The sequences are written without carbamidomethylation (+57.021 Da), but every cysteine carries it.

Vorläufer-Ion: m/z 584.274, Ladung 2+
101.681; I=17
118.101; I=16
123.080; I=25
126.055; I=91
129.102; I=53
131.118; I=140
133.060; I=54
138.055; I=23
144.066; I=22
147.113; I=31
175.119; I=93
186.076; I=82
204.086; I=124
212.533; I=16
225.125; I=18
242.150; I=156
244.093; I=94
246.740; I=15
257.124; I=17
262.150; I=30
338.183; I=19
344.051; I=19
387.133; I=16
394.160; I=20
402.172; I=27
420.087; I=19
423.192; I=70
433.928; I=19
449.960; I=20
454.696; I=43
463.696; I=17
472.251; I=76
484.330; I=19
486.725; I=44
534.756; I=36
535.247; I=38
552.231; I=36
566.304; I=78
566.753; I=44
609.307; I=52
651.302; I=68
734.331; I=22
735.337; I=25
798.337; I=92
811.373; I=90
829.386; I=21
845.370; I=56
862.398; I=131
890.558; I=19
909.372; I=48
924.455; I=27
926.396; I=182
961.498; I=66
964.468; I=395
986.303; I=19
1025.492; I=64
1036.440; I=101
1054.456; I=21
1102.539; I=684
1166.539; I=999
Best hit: IQQM[Oxidation]VEM[Oxidation]EK
Conf.: 99%
Molecular formula: C47H82N12O18S2
Calculated monoisotopic mass: 1166.5311 Da
Explained intensity: 21%
Backbone bonds with an ion: 7 of 8
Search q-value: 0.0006
Precursor neutral mass: 1166.533 Da
Order not shown by the fragments: M7-E8
Fragment ions: {"129.10": "y1-H2O", "147.11": "y1", "225.13": "b2-NH3", "242.15": "b2", "423.19": "y3", "454.70": "y7-H2O++", "552.23": "y4", "651.30": "y5", "798.34": "y6", "862.40": "y7-CH4SO", "909.37": "y7-NH3", "926.40": "y7", "1036.44": "y8-H2O", "1054.46": "y8"}

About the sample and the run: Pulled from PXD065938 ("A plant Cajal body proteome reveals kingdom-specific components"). Source species: Nicotiana benthamiana. The study isolates plant Cajal bodies from Nicotiana benthamiana leaves by fluorescence-activated nuclei and particle sorting of coilin-GFP-labelled particles and profiles them by label-free proteomics against nuclear input and negative-control samples. TurboID proximity labelling with Cajal body proteins as baits, against free TurboID, complements the isolated proteome. The deposited runs are search-engine peak list partitions, each pooling spectra from all samples of one experiment. Sample conditions: material: leaf nuclear fractions and isolated Cajal bodies; extract: fluorescence-activated sorted nuclei and particles, crosslink reversed; method: label-free, Orbitrap Exploris 480, top20 HCD; pooled peak list. The enzyme used for digestion was trypsin. Multiply charged fragments may be listed at their singly charged m/z, since the data were charge-deconvoluted.